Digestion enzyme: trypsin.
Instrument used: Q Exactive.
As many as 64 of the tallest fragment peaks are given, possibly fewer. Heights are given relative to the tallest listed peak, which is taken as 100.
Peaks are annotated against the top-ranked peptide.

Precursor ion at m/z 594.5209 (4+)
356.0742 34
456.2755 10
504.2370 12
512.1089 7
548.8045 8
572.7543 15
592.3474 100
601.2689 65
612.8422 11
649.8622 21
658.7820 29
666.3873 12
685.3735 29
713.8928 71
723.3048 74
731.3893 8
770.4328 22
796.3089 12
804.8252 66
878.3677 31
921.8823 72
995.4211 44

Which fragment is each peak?
572.7543  y8++
601.2689  y9++
658.7820  y10++
723.3048  y11++
804.8252  y12++
878.3677  y13++
921.8823  y14++
995.4211  y15++

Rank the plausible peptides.
SKGLFSFYEDGHQEC(+57.02)C(+57.02)RVR
Confidence: 0.99
Not ruled out: none found

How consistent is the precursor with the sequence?
Theory gives m/z 594.5218; the error is then -1.6 ppm.